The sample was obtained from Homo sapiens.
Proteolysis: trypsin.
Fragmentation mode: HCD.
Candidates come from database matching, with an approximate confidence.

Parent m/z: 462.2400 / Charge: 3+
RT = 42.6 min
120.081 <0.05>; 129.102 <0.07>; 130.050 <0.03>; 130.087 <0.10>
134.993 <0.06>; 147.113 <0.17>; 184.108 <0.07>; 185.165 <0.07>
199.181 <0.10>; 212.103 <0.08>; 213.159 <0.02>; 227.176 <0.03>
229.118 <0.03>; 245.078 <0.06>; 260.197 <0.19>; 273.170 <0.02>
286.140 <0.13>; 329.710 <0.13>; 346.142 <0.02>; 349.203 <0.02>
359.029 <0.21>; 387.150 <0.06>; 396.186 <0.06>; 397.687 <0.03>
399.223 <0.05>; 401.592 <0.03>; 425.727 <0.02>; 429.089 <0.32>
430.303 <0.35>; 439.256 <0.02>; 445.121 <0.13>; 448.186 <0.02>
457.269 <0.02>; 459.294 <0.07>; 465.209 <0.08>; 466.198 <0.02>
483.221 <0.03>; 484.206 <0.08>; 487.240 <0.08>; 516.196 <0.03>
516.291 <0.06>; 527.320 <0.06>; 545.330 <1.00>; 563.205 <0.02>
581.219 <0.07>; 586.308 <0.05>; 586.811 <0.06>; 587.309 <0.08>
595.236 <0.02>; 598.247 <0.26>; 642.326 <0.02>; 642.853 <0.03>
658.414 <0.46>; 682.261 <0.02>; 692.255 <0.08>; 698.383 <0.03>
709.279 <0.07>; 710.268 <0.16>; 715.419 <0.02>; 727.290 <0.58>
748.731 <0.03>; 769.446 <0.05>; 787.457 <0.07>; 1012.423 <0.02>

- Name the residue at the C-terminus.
  Lysine, i.e. K.

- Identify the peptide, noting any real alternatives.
  1) NPPSSDELDGIIK	90%

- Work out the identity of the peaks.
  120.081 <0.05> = unknown; 129.102 <0.07> = y1-H2O; 130.050 <0.03> = unknown; 130.087 <0.10> = y1-NH3
134.993 <0.06> = unknown; 147.113 <0.17> = y1; 184.108 <0.07> = a2; 185.165 <0.07> = unknown
199.181 <0.10> = int II-CO; 212.103 <0.08> = b2; 213.159 <0.02> = unknown; 227.176 <0.03> = int II
229.118 <0.03> = int LD; 245.078 <0.06> = int DE; 260.197 <0.19> = y2; 273.170 <0.02> = y5(2+)
286.140 <0.13> = int LDG; 329.710 <0.13> = y6(2+); 346.142 <0.02> = unknown; 349.203 <0.02> = unknown
359.029 <0.21> = unknown; 387.150 <0.06> = int PSSD; 396.186 <0.06> = b4; 397.687 <0.03> = unknown
399.223 <0.05> = int LDGI; 401.592 <0.03> = unknown; 425.727 <0.02> = unknown; 429.089 <0.32> = unknown
430.303 <0.35> = y4; 439.256 <0.02> = unknown; 445.121 <0.13> = unknown; 448.186 <0.02> = unknown
457.269 <0.02> = unknown; 459.294 <0.07> = unknown; 465.209 <0.08> = b5-H2O; 466.198 <0.02> = b5-NH3
483.221 <0.03> = b5; 484.206 <0.08> = int PPSSD; 487.240 <0.08> = unknown; 516.196 <0.03> = int PSSDE
516.291 <0.06> = unknown; 527.320 <0.06> = y5-H2O; 545.330 <1.00> = y5; 563.205 <0.02> = unknown
581.219 <0.07> = b6-NH3; 586.308 <0.05> = unknown; 586.811 <0.06> = unknown; 587.309 <0.08> = y11(2+)
595.236 <0.02> = unknown; 598.247 <0.26> = b6; 642.326 <0.02> = unknown; 642.853 <0.03> = unknown
658.414 <0.46> = y6; 682.261 <0.02> = unknown; 692.255 <0.08> = unknown; 698.383 <0.03> = unknown
709.279 <0.07> = b7-H2O; 710.268 <0.16> = b7-NH3; 715.419 <0.02> = unknown; 727.290 <0.58> = b7
748.731 <0.03> = unknown; 769.446 <0.05> = y7-H2O; 787.457 <0.07> = y7; 1012.423 <0.02> = b10

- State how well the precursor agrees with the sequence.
  The error is +7.2 ppm, given a calculated m/z of 462.2367.